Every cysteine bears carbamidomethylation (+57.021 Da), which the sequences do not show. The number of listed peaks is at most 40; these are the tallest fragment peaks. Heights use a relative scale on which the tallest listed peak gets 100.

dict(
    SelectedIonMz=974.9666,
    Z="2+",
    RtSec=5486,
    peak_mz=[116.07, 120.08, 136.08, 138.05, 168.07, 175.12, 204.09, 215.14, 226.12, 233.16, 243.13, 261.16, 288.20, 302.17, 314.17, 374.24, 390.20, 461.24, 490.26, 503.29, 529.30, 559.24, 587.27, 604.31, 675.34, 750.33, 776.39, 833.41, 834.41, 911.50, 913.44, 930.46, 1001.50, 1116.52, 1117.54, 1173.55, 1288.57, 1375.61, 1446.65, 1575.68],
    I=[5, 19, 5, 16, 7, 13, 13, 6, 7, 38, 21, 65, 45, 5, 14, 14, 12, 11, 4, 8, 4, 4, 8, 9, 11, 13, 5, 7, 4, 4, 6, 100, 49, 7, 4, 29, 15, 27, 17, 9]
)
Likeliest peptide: LFLEASDGDAPGTANSDLR
Assignment confidence: 0.99
PTMs: none
Calculated monoisotopic mass: 1947.9174 Da
Mass error: +0.6 ppm
Matched intensity: 87%
Bonds covered: 16 of 18
From protein: Cadherin-16 (Cdh16, O88338)
Termini: one end was not made by the enzyme
Order not fixed by the main ion series: L1-F2, S16-D17
Peak annotations:
- 120.08: F immonium
- 175.12: y1
- 215.14: int LE-CO
- 226.12: int APG
- 233.16: a2
- 243.13: int LE
- 261.16: b2
- 288.20: y2
- 314.17: int LEA
- 374.24: b3
- 390.20: int FLE
- 461.24: int FLEA
- 490.26: y4
- 503.29: b4
- 587.27: y12²⁺
- 604.31: y5
- 675.34: y6
- 776.39: b7
- 833.41: b8
- 913.44: y9-NH3
- 930.46: y9
- 1001.50: y10
- 1116.52: b11
- 1173.55: b12
- 1288.57: y13
- 1375.61: y14
- 1446.65: y15
- 1575.68: y16

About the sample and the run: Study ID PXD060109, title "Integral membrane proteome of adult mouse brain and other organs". Source species: Mus musculus. The sample: genotype: wild type; material: kidney; extract: integral membrane fraction (carbonate-extracted); time: adult. Cleavage enzyme: trypsin.